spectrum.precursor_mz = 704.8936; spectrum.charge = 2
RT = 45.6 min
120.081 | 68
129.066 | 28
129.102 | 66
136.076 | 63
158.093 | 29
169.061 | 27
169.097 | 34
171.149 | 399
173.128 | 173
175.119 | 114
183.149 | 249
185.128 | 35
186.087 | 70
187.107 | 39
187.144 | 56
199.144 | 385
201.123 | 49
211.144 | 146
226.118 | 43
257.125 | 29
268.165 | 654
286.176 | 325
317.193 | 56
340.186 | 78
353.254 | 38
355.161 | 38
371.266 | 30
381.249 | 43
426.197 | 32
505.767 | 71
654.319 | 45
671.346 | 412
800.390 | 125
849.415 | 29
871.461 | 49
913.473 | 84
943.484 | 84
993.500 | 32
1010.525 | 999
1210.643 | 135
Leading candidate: VVSIPIEPQEAAR
Probability correct: 0.99
PTMs: none
Explained intensity: 88%
Cleavages seen: 8 of 12
Termini: one end was not made by the enzyme
Order not shown by the fragments: P8-E10
Assignments:
  158.093 y1-NH3
  169.097 int VS-H2O
  171.149 a2
  173.128 int SI-CO
  175.119 y1
  183.149 int IP-CO
  187.107 int VS
  199.144 b2
  201.123 int SI
  211.144 int IP
  226.118 int PQ
  268.165 b3-H2O
  286.176 b3
  317.193 y3
  340.186 int PIE
  355.161 int EPQ
  381.249 b4-H2O
  426.197 int PQEA
  505.767 y9^2
  654.319 y6-NH3
  671.346 y6
  800.390 y7
  913.473 y8
  993.500 y9-NH3
  1010.525 y9
  1210.643 y11

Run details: Organism(s): Synechococcus elongatus PCC 7942 = FACHB-805. Digestion: trypsin. Tandem mass spectra were obtained on Q Exactive.